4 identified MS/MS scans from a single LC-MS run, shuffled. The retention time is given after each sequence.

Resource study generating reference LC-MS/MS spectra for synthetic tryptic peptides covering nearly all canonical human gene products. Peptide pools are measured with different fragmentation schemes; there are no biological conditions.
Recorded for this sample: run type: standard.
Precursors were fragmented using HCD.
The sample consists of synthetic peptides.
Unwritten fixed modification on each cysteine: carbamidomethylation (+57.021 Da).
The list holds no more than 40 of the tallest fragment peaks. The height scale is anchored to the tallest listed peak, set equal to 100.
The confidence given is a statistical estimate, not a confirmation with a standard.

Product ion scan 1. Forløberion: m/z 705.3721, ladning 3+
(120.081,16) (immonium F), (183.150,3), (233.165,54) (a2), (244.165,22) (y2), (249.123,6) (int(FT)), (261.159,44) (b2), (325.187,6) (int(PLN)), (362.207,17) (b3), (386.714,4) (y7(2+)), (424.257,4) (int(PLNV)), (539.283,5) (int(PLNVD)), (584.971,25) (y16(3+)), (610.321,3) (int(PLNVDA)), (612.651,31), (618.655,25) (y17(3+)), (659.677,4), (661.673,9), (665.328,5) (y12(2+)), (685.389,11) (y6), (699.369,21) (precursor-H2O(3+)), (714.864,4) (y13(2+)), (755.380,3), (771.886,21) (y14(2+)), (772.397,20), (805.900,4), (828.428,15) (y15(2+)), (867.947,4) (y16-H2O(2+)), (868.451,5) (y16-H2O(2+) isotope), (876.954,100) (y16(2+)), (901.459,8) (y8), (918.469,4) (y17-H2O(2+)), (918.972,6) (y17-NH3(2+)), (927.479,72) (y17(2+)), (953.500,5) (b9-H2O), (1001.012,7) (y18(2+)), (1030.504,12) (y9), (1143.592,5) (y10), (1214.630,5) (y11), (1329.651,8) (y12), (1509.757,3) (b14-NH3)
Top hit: LFTPLNVDAIEESPSKEPK
Est. probability: 0.99
tR = 42.6 min

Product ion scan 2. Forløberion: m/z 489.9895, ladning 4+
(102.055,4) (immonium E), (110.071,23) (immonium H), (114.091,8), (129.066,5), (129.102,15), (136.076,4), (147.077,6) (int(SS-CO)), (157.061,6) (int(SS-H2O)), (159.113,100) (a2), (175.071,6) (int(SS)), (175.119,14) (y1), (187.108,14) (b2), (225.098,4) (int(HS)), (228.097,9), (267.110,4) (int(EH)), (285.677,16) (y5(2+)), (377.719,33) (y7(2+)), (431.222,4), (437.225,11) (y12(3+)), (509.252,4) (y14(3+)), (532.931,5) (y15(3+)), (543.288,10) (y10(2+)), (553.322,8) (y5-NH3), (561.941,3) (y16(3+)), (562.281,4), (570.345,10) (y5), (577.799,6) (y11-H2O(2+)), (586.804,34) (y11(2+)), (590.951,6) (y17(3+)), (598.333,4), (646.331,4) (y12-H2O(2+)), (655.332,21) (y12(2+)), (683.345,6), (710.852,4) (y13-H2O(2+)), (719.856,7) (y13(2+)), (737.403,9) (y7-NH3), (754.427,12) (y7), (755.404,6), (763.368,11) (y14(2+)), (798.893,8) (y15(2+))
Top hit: SVSSASEHSTTEPSPAARR
Est. probability: 0.99
tR = 13.1 min

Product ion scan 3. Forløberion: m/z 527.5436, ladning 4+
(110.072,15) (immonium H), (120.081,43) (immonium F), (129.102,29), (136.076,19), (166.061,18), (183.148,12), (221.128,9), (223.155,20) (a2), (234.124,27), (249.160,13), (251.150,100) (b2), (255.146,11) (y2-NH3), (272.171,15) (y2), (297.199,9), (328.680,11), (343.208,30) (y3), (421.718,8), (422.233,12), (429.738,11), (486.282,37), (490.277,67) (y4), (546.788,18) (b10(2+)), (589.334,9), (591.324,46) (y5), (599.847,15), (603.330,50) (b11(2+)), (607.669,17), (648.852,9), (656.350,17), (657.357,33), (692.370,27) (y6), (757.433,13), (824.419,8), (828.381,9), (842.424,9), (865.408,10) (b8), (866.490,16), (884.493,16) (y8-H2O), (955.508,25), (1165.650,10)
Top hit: LHPSDDSIKVIPLTTFAPR
Est. probability: 0.99
tR = 43.4 min

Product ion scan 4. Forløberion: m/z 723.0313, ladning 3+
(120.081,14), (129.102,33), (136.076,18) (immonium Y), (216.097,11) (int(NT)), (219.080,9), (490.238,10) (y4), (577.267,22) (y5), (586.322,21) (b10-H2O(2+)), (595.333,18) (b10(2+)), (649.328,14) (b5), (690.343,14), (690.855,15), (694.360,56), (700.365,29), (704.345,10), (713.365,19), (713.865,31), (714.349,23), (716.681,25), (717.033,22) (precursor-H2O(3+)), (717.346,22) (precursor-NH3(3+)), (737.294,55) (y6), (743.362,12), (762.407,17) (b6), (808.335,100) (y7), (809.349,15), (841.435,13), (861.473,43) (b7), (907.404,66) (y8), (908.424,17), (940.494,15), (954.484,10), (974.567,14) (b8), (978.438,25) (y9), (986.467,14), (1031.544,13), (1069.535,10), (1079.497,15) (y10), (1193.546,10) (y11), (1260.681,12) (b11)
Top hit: YDKEIIVINTAVACSNNSR
Est. probability: 0.99
tR = 36.3 min